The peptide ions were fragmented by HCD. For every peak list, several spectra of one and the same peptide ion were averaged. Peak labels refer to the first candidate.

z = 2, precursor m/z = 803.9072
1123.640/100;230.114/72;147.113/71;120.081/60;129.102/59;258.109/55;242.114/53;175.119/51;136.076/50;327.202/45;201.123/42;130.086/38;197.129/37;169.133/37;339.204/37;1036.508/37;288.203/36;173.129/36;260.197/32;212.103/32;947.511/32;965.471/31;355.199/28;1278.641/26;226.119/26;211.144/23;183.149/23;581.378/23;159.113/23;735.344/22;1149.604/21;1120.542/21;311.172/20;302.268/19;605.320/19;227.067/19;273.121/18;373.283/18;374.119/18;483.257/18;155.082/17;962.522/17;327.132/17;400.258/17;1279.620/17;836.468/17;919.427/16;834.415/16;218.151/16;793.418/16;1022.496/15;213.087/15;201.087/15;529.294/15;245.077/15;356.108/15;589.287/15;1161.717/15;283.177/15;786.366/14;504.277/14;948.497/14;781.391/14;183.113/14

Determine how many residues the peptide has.
15 residues long.

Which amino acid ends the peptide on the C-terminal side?
R (arginine).

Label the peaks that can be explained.
m/z 175.119: y1 +R
m/z 288.203: y2 +L
m/z 793.418: y7
m/z 965.471: y8 +D[Carbamidomethyl]
m/z 1036.508: y9 +A
m/z 1278.641: y11 +EL
m/z 230.114: b3 +GAT
m/z 212.103: b3-H2O
m/z 311.172: b4-H2O
m/z 136.076: Y immonium

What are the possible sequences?
GATVELAD[Carbamidomethyl]GVEGYLR (fairly confident) / GATVELADGVE[Carbamidomethyl]GYLR (doubtful)
Positional isomers that this scan does not fully resolve.

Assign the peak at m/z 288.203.
m/z 288.203 is assigned as y2, that is, the last 2 residues (LR), charge 1+.

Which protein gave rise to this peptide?
Small ribosomal subunit protein bS1 (rpsA, P0AG67), residues 465 to 479.

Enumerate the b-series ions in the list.
b3.

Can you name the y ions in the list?
y1, y2, y7, y8, y9 and y11.